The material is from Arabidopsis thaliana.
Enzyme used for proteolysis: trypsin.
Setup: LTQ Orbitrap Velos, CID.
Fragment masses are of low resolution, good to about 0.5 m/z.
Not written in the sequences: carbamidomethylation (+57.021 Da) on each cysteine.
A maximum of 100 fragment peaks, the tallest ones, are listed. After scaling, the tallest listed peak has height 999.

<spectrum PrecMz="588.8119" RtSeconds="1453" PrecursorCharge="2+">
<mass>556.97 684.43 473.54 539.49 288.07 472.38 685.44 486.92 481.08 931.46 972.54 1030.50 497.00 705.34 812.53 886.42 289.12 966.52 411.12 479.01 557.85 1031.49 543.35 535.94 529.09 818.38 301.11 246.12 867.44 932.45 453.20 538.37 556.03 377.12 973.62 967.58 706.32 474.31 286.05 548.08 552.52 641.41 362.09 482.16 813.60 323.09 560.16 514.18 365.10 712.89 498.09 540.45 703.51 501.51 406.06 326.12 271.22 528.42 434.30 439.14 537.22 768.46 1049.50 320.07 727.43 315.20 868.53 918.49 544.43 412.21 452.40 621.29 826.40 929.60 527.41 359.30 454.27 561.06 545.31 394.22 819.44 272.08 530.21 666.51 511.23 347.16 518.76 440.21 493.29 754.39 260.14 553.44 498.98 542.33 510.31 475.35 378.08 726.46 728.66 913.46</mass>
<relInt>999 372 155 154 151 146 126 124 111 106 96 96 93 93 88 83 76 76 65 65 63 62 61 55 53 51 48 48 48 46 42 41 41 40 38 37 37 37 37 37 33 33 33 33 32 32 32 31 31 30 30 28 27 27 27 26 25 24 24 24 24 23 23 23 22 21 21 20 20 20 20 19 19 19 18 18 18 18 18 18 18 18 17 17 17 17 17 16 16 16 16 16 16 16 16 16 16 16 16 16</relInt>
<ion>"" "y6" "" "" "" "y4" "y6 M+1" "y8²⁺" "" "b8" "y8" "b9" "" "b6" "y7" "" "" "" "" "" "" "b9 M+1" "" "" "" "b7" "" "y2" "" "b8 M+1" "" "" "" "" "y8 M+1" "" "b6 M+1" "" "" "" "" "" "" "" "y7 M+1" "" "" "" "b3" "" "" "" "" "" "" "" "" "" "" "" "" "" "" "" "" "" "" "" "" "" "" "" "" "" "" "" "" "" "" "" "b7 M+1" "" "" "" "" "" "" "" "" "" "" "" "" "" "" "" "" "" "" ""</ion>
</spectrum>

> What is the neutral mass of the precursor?
The expression (m/z − 1.00728) × 2 evaluates to 1175.609 Da.

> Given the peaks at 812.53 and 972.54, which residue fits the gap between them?
Gap of 160.01 observed, consistent with residue mass 160.03 for cysteine (C) with carbamidomethylation.

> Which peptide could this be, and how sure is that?
GM[Oxidation]CKPDLLVK
How sure: very strong, 99%
Other candidates: none

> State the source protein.
GTD-binding domain-containing protein (At2g24140, A0A1P8AZT2), residues 214 to 223.

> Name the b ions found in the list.
b3, b6, b7, b8 and b9.